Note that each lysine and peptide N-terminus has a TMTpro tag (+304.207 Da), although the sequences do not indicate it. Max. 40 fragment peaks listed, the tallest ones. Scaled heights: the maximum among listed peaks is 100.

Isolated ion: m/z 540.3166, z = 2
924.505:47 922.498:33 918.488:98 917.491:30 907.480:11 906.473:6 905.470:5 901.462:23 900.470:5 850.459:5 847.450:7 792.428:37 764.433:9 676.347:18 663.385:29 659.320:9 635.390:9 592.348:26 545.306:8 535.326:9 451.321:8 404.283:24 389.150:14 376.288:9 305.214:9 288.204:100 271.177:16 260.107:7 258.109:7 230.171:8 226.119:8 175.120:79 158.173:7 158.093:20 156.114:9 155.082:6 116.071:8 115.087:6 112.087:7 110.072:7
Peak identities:
| m/z | ion |
|---|---|
| 112.087 | imm(R-NH3) |
| 158.093 | y1-NH3 |
| 175.120 | y1 |
| 258.109 | int. GAE |
| 260.107 | int. MGA |
| 271.177 | y2-NH3 |
| 288.204 | y2 |
| 305.214 | cleaved tag |
| 376.288 | a1 |
| 389.150 | int. MGAE |
| 404.283 | b1 |
| 535.326 | b2 |
| 545.306 | y5 |
| 592.348 | b3 |
| 635.390 | a4 |
| 659.320 | y6-NH3 |
| 663.385 | b4 |
| 676.347 | y6 |
| 764.433 | a5 |
| 792.428 | b5 |
Possible peptides:
  VMGAELR	moderate
  VMGAEIR	very low
Mass alone cannot separate the I and L versions.

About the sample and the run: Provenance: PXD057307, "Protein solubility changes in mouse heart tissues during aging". The sample originates from Mus musculus. Experimental condition: material: heart tissue; fraction: 31. Proteolysis was carried out with trypsin. Tandem mass spectra were obtained on Q Exactive HF by means of HCD fragmentation.